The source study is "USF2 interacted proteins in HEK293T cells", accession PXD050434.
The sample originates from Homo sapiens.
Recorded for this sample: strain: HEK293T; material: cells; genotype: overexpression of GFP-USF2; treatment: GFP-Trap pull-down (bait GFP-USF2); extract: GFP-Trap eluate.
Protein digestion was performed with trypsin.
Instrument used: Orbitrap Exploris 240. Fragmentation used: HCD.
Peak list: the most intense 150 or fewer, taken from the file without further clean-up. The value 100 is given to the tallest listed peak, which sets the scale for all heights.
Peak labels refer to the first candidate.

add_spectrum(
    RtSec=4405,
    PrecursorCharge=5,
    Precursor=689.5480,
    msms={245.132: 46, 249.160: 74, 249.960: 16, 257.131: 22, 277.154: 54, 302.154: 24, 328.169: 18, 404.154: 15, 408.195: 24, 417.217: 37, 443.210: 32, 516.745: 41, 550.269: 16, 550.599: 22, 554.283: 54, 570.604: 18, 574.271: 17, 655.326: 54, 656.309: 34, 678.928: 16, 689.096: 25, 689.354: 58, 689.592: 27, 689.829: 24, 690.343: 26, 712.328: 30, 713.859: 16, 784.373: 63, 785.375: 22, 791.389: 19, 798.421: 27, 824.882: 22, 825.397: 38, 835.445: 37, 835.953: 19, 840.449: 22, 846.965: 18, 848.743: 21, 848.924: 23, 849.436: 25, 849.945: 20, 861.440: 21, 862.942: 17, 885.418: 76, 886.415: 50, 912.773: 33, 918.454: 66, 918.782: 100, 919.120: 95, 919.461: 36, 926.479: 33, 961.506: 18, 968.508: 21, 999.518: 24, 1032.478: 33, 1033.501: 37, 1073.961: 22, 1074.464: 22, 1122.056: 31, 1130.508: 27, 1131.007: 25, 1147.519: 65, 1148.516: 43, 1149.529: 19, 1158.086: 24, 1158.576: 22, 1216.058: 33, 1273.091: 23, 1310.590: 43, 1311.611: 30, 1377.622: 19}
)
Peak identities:
* 417.217 = y3 +NQR
* 554.283 = y4 +H
* 655.326 = y5 +T
* 328.169 = y5^2+
* 784.373 = y6 +E
* 885.418 = y7 +T
* 443.210 = y7^2+
* 1032.478 = y8 +F
* 516.745 = y8^2+
* 1147.519 = y9 +D
* 574.271 = y9^2+
* 1310.590 = y10 +Y
* 712.328 = y11^2+ +L
* 824.882 = y13^2+ +PQ
* 550.269 = y13^3+
* 1073.961 = y17^2+
* 1130.508 = y18^2+ +I
* 918.454 = y23^3+
* 302.154 = b3 +VAM
* 245.132 = int(ML)
* 249.160 = int(LY-CO)
* 277.154 = int(LY)
* 408.195 = int(MLY)
* 550.599 = y13^3+ isotope
* 785.375 = y6 isotope
* 886.415 = y7 isotope
* 918.782 = y23^3+ isotope
* 919.120 = y23^3+ 2nd isotope
* 919.461 = y23^3+ 3rd isotope
* 1074.464 = y17^2+ isotope
* 1131.007 = y18^2+ isotope
* 1148.516 = y9 isotope
* 1149.529 = y9 2nd isotope
Top hit: VAMLYLPLIGIIMETVPQLYDFTETHNQR with a calcium ion in place of two protons (+37.947 Da); the site is not settled
Probability: 90%
Also possible: none in contention